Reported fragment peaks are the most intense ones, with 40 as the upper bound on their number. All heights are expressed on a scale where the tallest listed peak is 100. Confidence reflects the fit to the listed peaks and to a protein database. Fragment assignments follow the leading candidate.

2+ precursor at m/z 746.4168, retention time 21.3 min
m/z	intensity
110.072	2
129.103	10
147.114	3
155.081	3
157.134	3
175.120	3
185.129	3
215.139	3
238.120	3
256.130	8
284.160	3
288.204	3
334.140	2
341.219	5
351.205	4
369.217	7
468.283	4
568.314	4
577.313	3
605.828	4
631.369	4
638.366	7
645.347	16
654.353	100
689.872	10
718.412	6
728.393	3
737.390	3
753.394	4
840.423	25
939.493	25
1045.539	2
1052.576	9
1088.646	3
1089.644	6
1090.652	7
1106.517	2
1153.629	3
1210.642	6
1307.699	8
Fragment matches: {"y1 +R": 175.120, "y5": 638.366, "y6 +D": 753.394, "y7 +S": 840.423, "y8 +V": 939.493, "y9 +I": 1052.576, "y10 +T": 1153.629, "y10^2+": 577.313, "y11 +G": 1210.642, "y11^2+": 605.828, "y12 +P": 1307.699, "y12^2+": 654.353, "y13^2+ +A": 689.872, "b2 +IA": 185.129, "y10-H2O^2+": 568.314, "y12-H2O^2+": 645.347, "a2": 157.134, "internal-PG": 155.081, "internal-TI": 215.139, "internal-PGT-H2O": 238.120, "internal-PGT": 256.130, "internal-PGTI": 369.217, "internal-PGTIV": 468.283}
Match: IAPGTIVSDYKATR, probability 99%
Theoretical neutral mass: 1490.8093 Da | Error: +6.5 ppm | Explained intensity: 79% | Bond coverage: 10 of 13 | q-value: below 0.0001 | Protein: Type-2 serine--tRNA ligase (serS, O30520) | Location: 174-187 | Organism: Methanococcus maripaludis | Order not shown by the fragments: Y10-T13

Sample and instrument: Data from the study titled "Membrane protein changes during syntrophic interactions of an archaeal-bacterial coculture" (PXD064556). Species listed for the study: Nitratidesulfovibrio vulgaris str. Hildenborough and Methanococcus maripaludis S2. Sample details: treatment: monoculture; material: whole cells; medium: CCMA medium, anaerobic, 37 °C; time: stationary phase. Digestion enzyme: trypsin. Fragment spectra were generated by HCD and measured on Orbitrap Exploris 480.